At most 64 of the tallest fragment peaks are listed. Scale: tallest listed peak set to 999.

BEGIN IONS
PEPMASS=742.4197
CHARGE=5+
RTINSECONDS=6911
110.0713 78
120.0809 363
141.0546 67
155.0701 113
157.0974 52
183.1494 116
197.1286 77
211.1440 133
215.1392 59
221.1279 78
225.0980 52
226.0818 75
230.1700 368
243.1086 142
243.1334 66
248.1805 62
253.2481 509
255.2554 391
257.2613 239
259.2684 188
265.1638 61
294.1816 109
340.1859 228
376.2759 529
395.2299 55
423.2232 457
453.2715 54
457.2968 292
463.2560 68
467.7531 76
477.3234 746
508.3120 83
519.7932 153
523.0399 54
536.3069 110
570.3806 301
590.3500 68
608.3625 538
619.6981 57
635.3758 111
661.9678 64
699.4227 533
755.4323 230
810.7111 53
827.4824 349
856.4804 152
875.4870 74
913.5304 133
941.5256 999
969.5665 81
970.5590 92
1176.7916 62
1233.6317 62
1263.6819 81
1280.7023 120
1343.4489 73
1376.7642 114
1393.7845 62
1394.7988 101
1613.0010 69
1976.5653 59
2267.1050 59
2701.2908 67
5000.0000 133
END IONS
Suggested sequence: (+229.16)-LNLEQNPLELPPVEIVNQGVEAILTFMTK(+229.16)
Match confidence: 90%
Mods: a TMT 6/10/11-plex tag on the N-terminus and a TMT 6/10/11-plex tag on K29
Theoretical neutral mass: 3707.0625 Da
Precursor error: -0.1 ppm
Explained intensity: 70%
Protein match: Plant intracellular Ras-group- LRR protein 1 (KIW84_053441, A0A9D4WV31)
Neutral mass: 3707.062 Da
Order not shown by the fragments: L1-N2, P7-E9, P11-I23
Marked peaks:
mz,ion
941.53,b6
477.32,y2
608.36,y3
699.42,b4
376.28,y1
423.22,int. PPVE
230.17,intact tag
120.08,imm. F
827.48,b5
570.38,b3
457.30,b2
755.43,y4
340.19,int. PLE
856.48,y5
243.11,int. QN
913.53,a6
211.14,int. PL
1280.70,b9
183.15,int. PL-CO
1376.76,b10-NH3
635.38,int. PPVEIV
536.31,int. PPVEI
294.18,int. PPV
1394.80,b10 isotope
969.57,y6
1263.68,b9-NH3
197.13,int. PV
590.35,y3-H2O
243.13,int. LE
1393.78,b10
215.14,int. LT
453.27,int. PLEL
157.10,int. GV

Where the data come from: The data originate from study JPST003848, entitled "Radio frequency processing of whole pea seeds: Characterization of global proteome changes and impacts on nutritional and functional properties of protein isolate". The specimen is from Lathyrus oleraceus subsp. oleraceus. Sample conditions: material: seed protein isolate. Digestion of the proteins employed trypsin. Note that the instrument was Q Exactive.